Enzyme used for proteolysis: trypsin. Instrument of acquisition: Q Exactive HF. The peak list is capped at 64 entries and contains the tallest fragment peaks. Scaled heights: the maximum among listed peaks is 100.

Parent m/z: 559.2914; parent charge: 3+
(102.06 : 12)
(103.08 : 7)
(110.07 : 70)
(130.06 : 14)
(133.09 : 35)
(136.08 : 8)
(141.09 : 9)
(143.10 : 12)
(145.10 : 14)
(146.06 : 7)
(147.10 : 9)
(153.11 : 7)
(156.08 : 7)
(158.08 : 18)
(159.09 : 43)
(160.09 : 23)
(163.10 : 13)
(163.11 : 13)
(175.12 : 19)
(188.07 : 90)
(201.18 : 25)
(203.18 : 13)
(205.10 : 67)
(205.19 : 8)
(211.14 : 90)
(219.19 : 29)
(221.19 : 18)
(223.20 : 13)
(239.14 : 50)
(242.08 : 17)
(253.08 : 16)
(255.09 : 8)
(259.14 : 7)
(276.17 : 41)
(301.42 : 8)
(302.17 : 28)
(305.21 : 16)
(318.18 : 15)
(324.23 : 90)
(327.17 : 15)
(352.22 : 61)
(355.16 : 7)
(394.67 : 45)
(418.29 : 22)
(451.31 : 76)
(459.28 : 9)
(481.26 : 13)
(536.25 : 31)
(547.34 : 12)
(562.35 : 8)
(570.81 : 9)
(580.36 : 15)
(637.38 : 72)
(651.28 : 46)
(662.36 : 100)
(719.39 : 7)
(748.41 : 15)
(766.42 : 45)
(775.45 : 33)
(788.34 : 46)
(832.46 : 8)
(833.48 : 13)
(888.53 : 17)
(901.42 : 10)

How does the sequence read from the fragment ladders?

Neutral precursor mass: 1674.852 Da, from m/z 559.2914 at charge 3+.

y series, read from the C-terminus, starting from water plus a proton (19.018):
y1 175.12: +156.10 = R
y2 276.17: +101.05 = T
y4 536.25: +260.08 = possibly E + M (order not shown)
y5 651.28: +115.03 = D
y6 788.34: +137.06 = H
y7 901.42: +113.08 = L/I
The last y ion falls 774.44 short of MH+, which corresponds to an open gap

b series, N-terminal residue first, counted from a proton (1.007):
b1 418.29: +417.28 = L/I with the terminal +304.21
b2 547.34: +129.05 = E
b3 662.36: +115.02 = D
b4 775.45: +113.09 = L/I
b5 888.53: +113.08 = L/I

From these steps alone: (+304.21)-LEDLLHD<gap 260.08>TR. Each L may be isoleucine.

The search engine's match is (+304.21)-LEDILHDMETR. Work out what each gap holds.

260.08 Da is ME, whose residues add up to 260.083.
Its calculated mass is 1674.855 Da, and the precursor gives 1674.852.

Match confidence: firm
Identified fragments: y1 at 175.12 | y2 at 276.17 | y4 at 536.25 | y5 at 651.28 | y6 at 788.34 | y6^2+ at 394.67 | y7 at 901.42 | b1 at 418.29 | b2 at 547.34 | b3 at 662.36 | b4 at 775.45 | b5 at 888.53 | b7^2+ at 570.81 | y2-17 at 259.14 | immonium E at 102.06 | immonium H at 110.07